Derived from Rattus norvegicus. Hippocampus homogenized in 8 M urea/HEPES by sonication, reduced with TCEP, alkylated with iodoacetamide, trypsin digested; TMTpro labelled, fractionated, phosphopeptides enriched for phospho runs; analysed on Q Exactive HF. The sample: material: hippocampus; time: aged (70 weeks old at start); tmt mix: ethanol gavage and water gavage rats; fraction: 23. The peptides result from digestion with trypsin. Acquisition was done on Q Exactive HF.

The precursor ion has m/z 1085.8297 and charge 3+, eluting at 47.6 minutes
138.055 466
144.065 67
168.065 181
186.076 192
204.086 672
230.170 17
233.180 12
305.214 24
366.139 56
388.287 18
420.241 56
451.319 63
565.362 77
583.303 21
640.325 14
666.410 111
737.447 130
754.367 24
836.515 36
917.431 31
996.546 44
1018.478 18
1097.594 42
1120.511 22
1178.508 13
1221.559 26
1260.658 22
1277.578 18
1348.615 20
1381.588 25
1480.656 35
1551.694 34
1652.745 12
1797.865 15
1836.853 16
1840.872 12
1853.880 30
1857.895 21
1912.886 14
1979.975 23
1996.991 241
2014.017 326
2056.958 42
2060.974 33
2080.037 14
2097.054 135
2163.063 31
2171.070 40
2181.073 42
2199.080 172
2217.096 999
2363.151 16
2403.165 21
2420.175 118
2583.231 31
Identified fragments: ox HexNAc fragment = 138.055, ox HexNAc fragment = 144.065, ox HexNAc-2H2O = 168.065, ox HexNAc-H2O = 186.076, ox HexNAc = 204.086, tag ion = 305.214, ox HexHexNAc = 366.139, b1 = 420.241, y1 = 451.319, y2 = 565.362, b2 = 583.303, b3 = 640.325, y3 = 666.410, y4 = 737.447, b4 = 754.367, y5 = 836.515, b5 = 917.431, y6 = 996.546, b6 = 1018.478, y7 = 1097.594, b7 = 1178.508, y8 = 1260.658, b8 = 1277.578, b9 = 1348.615, Y0 = 2014.017, Y1 = 2217.096, Y1+Fuc = 2363.151, Y2 = 2420.175
Possible sequences:
1. [+304.2071]-DYGN[+1241.4545]YTC[+57.0215]VATNK[+304.2071]: 90%
Formula: C123[13C]14H217N21[15N]4O62S
Calculated monoisotopic mass: 3254.4668 Da
Mass error: +0.2 ppm
Share of listed intensity explained: 77%
Protein match: Opioid-binding protein/cell adhesion molecule (Opcml, P32736)
Protein positions: 290-301
Taxon: Rattus norvegicus
Stretches of unproven order: none